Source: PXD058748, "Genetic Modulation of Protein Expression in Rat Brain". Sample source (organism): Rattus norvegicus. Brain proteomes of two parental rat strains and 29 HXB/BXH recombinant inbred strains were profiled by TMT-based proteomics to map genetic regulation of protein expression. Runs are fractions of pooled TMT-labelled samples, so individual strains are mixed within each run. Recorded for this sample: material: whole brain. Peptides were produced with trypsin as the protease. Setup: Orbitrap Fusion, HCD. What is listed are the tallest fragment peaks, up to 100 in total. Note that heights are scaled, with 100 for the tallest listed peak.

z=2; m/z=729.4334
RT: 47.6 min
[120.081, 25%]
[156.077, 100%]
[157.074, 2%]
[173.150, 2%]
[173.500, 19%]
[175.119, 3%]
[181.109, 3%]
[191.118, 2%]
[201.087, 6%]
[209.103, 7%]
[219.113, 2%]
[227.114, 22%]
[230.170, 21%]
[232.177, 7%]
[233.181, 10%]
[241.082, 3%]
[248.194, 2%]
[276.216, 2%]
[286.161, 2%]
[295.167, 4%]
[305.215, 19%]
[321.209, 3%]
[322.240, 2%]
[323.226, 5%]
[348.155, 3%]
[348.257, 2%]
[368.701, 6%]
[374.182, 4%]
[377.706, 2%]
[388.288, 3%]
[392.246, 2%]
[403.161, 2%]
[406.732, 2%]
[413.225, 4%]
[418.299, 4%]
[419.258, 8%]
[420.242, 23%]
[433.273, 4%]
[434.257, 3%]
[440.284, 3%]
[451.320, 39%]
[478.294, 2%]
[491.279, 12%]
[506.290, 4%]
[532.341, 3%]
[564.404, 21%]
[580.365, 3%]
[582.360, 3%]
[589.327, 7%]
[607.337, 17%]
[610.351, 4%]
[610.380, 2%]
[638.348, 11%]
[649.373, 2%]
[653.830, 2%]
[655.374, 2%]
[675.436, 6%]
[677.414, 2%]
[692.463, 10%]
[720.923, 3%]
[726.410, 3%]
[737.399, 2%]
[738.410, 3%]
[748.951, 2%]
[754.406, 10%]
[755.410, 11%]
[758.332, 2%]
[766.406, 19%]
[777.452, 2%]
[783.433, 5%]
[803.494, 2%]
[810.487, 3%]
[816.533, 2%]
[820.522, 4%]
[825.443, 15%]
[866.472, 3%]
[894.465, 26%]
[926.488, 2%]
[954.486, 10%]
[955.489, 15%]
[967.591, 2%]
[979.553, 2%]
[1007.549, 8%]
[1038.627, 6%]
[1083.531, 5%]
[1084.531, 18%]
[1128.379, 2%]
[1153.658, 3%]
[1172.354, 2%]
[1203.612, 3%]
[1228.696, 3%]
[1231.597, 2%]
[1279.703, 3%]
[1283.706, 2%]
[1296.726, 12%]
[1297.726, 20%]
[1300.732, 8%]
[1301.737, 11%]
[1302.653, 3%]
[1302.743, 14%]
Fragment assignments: y1 451.32; y2 564.40; y3 692.46; y4 820.52; y5 967.59; y6 1038.63; b1 420.24; b2 491.28; b3 638.35; b4 766.41; b5 894.47; b6 1007.55; y3-NH3 675.44; y4-NH3 803.49; a1 392.25; a3 610.35; a4 738.41; a5 866.47; a6 979.55; precursor-NH3^2+ 720.92; F immonium 120.08; intact tag 305.22
Sequence: (tmtpro)-DAFQQIK(tmtpro)
Posterior probability: 0.99
PTMs: a TMTpro tag on the N-terminus and a TMTpro tag on K7
Calculated monoisotopic mass: 1456.8535 Da
Precursor mass error: -0.9 ppm
Matched intensity: 32%
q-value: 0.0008
From protein: Dipeptidyl peptidase 2 (Dpp7, Q9EPB1)
Protein positions: 232-238
Organism: Rattus norvegicus
Observed mass: 1456.852 Da